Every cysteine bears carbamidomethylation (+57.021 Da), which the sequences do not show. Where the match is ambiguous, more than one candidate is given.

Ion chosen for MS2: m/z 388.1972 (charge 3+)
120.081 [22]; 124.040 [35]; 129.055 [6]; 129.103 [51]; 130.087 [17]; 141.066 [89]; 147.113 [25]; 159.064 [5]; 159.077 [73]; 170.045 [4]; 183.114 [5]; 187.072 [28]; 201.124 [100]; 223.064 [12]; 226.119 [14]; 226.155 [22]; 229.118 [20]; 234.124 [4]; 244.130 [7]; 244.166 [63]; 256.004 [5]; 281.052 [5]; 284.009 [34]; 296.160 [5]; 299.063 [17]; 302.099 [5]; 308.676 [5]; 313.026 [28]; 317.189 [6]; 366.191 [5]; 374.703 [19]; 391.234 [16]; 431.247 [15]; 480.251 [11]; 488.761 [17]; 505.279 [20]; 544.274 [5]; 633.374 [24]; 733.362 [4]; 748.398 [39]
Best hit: GEDLDKNFPK 99%
Modified residues: none
Calculated mass: 1161.5666 Da
Backbone bonds with an ion: 8 of 9
Neutral mass: 1161.570 Da
Stretches of unproven order: G1-E2
Marked peaks: 201.12 is internal DL-CO, 159.08 is a2, 244.17 is y2, 129.10 is y1-H2O, 748.40 is y6, 187.07 is b2, 147.11 is y1, 633.37 is y5, 226.16 is y2-H2O, 120.08 is imm(F), 505.28 is y4, 229.12 is internal DL, 374.70 is y6(2+), 488.76 is y8(2+), 130.09 is y1-NH3, 391.23 is y3, 431.25 is y7(2+), 480.25 is y8-NH3(2+), 244.13 is internal DK, 317.19 is y5(2+), 366.19 is y6-NH3(2+), 544.27 is y9-H2O(2+), 302.10 is b3, 308.68 is y5-NH3(2+)

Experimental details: Derived from Homo sapiens. These are HCD spectra.